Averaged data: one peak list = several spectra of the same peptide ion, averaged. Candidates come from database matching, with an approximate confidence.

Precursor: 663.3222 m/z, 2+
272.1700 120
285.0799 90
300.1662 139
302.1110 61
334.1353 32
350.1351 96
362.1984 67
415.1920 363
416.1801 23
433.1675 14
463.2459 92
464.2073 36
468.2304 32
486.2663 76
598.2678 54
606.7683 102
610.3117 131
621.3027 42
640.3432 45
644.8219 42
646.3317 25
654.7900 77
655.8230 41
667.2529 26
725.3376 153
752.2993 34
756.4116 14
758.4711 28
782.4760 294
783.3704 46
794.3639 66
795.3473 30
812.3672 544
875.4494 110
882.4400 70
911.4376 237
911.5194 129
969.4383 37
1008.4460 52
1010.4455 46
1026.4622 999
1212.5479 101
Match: LWDVSDFTSQK (confidence 0.99)
PTMs: none
Calculated monoisotopic mass: 1324.6299 Da
Intensity explained: 70%
Interpreted peaks: 1026.4622 y(9), 812.3672 y(7), 415.1920 b(3), 911.4376 y(8), 725.3376 y(6), 300.1662 b(2), 610.3117 y(5), 272.1700 a(2), 606.7683 y(10)²⁺, 1212.5479 y(10), 350.1351 int. SDF, 463.2459 y(4), 362.1984 y(3), 794.3639 y(7)-H2O, 302.1110 int. WD, 1008.4460 y(9)-H2O, 464.2073 int. FTSQ, 795.3473 y(7)-NH3

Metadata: This one is from Zea mays. Fragmentation by CID.